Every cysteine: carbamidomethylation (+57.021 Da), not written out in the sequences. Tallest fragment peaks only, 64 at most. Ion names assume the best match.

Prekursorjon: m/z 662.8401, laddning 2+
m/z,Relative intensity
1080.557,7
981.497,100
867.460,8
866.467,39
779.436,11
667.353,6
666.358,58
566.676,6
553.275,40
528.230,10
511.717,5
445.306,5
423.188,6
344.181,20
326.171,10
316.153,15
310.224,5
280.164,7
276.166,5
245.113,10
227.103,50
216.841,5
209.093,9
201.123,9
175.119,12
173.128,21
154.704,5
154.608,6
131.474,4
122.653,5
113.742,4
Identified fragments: 981.497 y8, 666.358 y5, 227.103 b2-H2O, 553.275 y4, 866.467 y7, 173.128 int(TV-CO), 344.181 b3, 175.119 y1, 779.436 y6, 326.171 b3-H2O, 245.113 b2, 528.230 b5-H2O, 201.123 int(TV), 1080.557 y9, 276.166 y2
Assignment: [Acetyl]-TTVDSILNYTR
Probability: 99%
Mods: acetylation on the N-terminus
Molecular formula: C57H93N15O21
Calculated mass: 1323.6670 Da
Matched intensity: 80%
Bond coverage: 8 of 10
Precursor neutral mass: 1323.666 Da

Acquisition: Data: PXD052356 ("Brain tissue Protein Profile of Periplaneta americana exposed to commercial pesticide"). The sample comes from Periplaneta americana. Conditions of this sample: material: brain tissue; treatment: commercial pesticide (Laxman Rekha). Enzymatic digestion was performed using trypsin. Measured on Q Exactive (HCD).